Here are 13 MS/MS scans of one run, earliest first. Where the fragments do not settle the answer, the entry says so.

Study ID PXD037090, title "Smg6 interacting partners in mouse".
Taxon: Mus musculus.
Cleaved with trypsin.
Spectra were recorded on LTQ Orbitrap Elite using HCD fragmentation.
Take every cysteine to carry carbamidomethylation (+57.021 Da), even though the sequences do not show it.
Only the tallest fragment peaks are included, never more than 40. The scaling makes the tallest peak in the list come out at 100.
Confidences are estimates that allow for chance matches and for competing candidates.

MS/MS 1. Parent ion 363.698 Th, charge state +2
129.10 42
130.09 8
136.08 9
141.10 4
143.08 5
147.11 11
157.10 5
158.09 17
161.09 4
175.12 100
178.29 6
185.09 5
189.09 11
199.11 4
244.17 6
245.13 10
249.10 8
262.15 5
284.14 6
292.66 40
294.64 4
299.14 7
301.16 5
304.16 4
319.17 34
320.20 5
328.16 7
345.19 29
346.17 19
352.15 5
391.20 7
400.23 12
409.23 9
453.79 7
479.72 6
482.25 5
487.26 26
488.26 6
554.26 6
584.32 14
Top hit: AAPGPASR
Posterior probability: 50%
Assigned peaks: {"y1": 175.12, "y2": 262.15, "y5": 487.26, "y6": 584.32, "y6++": 292.66, "b2": 143.08, "y1-NH3": 158.09, "y2-NH3": 245.13, "y7-H2O++": 319.17}

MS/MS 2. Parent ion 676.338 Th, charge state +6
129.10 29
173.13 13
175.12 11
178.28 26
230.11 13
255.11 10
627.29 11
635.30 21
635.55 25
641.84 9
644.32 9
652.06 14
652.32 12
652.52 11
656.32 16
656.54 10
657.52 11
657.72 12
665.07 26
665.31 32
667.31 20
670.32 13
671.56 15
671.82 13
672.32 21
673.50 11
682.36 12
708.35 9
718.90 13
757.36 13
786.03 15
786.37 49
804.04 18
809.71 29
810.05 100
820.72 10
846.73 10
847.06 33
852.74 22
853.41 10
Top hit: unidentified

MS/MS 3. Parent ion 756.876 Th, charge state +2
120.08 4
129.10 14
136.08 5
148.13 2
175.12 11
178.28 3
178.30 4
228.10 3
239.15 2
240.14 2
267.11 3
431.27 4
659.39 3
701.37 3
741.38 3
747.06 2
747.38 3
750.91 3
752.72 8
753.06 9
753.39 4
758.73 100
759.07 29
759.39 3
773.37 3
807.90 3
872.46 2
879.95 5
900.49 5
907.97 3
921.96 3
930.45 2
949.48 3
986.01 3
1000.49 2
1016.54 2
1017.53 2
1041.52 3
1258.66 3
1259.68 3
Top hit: no peptide assigned

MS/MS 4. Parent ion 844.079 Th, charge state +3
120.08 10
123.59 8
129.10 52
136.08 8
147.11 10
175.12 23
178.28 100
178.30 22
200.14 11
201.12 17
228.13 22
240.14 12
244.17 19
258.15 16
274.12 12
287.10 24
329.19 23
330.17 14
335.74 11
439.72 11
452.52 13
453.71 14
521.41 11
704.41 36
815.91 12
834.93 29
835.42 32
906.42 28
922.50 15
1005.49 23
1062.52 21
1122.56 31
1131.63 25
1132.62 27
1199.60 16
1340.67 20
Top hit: VRYAACNAVGQMATDFAPGFQKK
Posterior probability: 90%
Intensity explained: 33%; Species: Mus musculus; Order taken from the database: V1-A8, M12-D15, F16-A17, P18-K22
Assigned peaks: {"y1": 147.11, "y6": 704.41, "y8": 922.50, "y12": 1340.67, "b8": 906.42, "b8++": 453.71, "b9": 1005.49, "b10": 1062.52, "y1-H2O": 129.10, "b2-NH3++": 120.08, "AVG internal": 228.13, "immonium Y": 136.08}

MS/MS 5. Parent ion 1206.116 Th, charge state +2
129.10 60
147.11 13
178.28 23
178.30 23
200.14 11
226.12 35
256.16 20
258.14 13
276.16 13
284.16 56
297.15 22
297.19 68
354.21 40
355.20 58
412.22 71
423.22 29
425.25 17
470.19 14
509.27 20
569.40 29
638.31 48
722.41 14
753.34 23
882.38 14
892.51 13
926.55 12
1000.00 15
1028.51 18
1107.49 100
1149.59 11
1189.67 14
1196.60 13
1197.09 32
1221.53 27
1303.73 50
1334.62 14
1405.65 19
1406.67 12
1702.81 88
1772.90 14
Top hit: no confident match

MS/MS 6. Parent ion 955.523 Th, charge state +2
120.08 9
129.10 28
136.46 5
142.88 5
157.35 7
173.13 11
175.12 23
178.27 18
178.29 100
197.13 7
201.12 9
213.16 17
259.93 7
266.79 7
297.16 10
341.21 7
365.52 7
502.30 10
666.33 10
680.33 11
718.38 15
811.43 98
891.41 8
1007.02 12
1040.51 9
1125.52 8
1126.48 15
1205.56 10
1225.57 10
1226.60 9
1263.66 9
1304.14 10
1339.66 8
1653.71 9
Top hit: LSSGPHSSQPFTLAVLLR
Posterior probability: 55%
Assigned peaks: {"y1": 175.12, "b2": 201.12, "b7": 666.33, "b11": 1125.52, "b12": 1226.60, "b13": 1339.66, "a2": 173.13, "immonium F": 120.08}

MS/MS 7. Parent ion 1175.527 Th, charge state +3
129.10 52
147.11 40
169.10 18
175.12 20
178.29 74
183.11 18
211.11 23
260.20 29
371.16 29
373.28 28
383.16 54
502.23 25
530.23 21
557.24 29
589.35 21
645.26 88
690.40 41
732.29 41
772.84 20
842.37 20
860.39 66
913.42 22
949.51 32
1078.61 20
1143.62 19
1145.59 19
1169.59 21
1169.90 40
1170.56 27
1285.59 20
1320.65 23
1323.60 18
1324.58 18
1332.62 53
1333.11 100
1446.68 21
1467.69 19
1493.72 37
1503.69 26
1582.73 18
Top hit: no peptide assigned

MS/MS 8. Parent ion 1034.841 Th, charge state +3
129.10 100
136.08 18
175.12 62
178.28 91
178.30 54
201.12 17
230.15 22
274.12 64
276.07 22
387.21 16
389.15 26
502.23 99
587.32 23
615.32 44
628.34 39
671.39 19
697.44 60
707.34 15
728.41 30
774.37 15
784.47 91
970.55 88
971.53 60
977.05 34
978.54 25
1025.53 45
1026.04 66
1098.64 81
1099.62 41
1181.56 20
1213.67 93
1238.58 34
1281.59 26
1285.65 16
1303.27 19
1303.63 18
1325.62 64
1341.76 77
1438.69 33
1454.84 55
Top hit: no peptide assigned

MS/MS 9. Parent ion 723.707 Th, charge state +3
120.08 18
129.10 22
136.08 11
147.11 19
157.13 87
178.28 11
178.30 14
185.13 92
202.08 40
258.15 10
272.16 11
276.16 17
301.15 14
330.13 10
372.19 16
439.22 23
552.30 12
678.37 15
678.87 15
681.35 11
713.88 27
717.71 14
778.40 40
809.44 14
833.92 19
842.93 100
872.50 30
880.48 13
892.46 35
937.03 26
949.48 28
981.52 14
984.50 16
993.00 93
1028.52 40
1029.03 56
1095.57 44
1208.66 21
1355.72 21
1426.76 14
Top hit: unassigned

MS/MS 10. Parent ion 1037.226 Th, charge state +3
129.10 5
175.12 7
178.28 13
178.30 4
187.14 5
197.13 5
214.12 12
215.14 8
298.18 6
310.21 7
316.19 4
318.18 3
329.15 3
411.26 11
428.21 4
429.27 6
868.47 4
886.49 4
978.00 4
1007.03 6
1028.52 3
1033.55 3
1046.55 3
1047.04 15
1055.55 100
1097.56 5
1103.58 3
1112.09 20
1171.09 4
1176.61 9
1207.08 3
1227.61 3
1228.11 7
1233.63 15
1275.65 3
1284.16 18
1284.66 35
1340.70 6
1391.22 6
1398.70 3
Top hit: ITITLTNELPPTSPTCLQFYNIIFRR isolated at M+1
Posterior probability: 90%
Intensity explained: 79%; Order taken from the database: I1-T2, P11-R25
Assigned peaks: {"y1": 175.12, "y16++": 1007.03, "y17++": 1055.55, "y18++": 1112.09, "y19++": 1176.61, "y20++": 1233.63, "y21++": 1284.16, "y22++": 1340.70, "y23++": 1391.22, "b2": 215.14, "b4": 429.27, "b8": 886.49, "y17-H2O++": 1046.55, "y17-NH3++": 1047.04, "y18-NH3++": 1103.58, "y21-NH3++": 1275.65, "b2-H2O": 197.13, "b3-H2O": 310.21, "b4-H2O": 411.26, "b8-H2O": 868.47, "a2": 187.14, "TIT-H2O internal": 298.18, "TIT internal": 316.19, "y21++ iso1": 1284.66}

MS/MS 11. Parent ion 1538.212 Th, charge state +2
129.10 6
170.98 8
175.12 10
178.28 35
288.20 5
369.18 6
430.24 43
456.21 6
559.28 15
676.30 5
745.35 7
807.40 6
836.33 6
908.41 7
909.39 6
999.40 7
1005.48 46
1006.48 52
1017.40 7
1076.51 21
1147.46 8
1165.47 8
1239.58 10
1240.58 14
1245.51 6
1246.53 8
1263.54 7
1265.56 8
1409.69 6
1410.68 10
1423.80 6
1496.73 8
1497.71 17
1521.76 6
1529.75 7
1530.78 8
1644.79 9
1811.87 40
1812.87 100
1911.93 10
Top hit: unassigned
Some peaks fit a peptide that may have been co-isolated: EVGTSYGCYFVPAFSGLYAPYWEPSAR/2 at m/z 1537.71, with y1 175.12, y4 430.24, y5 559.28, y8 1005.48, b9 1017.40, y9 1076.51, y10 1239.58, b11 1263.54, y12 1409.69, y16 1811.87

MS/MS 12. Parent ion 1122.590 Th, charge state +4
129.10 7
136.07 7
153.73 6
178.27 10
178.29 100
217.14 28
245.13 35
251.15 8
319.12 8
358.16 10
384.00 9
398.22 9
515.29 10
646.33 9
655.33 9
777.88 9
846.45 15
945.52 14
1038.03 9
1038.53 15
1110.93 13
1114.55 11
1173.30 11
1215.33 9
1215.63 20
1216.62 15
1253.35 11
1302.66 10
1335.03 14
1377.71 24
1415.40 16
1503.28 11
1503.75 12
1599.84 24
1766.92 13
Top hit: not identified

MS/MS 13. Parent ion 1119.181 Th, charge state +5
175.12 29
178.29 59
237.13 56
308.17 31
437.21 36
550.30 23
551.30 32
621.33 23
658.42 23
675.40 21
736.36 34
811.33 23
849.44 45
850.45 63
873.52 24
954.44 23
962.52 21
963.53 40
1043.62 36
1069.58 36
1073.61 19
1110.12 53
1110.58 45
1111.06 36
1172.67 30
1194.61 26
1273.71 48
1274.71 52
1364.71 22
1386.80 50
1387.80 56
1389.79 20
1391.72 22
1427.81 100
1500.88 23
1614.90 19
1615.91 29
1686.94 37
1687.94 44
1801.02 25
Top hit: no confident match
Some peaks fit a peptide that may have been co-isolated: VHAELADVLTEAVVDSILAIR/2 at m/z 1117.63, with y1 175.12, b2 237.13, b3 308.17, b4 437.21, b5 550.30, b6 621.33, b7 736.36